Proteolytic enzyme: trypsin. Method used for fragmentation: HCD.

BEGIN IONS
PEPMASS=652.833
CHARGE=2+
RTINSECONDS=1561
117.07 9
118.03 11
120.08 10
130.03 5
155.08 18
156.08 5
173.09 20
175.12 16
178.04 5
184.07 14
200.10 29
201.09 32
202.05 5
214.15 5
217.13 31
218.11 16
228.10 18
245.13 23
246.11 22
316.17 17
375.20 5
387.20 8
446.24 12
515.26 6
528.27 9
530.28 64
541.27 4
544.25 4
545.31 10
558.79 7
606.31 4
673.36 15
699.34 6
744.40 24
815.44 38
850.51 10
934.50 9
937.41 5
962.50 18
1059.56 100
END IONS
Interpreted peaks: no assignments
Best match: unidentified
Precursor neutral mass: 1303.651 Da